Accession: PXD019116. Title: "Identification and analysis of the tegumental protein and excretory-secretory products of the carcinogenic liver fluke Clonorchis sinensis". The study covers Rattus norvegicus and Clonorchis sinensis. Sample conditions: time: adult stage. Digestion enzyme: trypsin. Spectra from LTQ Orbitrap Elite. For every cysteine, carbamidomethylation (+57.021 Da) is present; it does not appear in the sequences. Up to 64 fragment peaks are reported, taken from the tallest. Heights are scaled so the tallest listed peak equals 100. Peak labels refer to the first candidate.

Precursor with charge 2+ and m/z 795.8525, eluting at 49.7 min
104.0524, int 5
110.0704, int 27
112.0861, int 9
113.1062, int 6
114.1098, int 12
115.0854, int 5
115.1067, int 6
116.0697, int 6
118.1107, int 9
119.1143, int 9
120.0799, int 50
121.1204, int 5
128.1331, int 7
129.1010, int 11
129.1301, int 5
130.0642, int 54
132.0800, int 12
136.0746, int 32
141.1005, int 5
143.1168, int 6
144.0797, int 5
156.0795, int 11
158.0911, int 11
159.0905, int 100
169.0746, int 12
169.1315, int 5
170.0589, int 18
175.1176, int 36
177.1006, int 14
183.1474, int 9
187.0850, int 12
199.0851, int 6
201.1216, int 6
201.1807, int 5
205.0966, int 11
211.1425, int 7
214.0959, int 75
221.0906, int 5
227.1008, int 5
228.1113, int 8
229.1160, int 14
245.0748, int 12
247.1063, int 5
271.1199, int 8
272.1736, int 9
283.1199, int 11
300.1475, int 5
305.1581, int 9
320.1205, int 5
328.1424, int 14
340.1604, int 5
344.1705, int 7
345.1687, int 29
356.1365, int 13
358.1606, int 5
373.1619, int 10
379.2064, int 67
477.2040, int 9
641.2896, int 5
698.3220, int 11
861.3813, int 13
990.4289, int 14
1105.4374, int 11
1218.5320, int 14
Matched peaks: 175.12 = y(1), 379.21 = y(3), 641.29 = y(5), 698.32 = y(6), 861.38 = y(7), 990.43 = y(8), 1105.44 = y(9), 1218.53 = y(10), 373.16 = b(2), 158.09 = y(1)-17, 305.16 = y(2)-17, 477.20 = y(4)-17, 345.17 = a(2), 177.10 = int. GF-28, 201.12 = int. ID-28, 205.10 = int. GF, 221.09 = int. YG, 229.12 = int. ID, 245.07 = int. DE, 320.12 = int. GFD, 358.16 = int. IDE, 112.09 = immonium R-17, 120.08 = immonium F, 136.07 = immonium Y, 159.09 = immonium W
Putative IDs: {"WWIDEYGFDGFR": "99%"}
Calculated monoisotopic mass: 1589.6939 Da
Precursor mass error: -2.2 ppm
Explained intensity: 53%
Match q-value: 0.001
Order taken from the database: F8-D9, G10-F11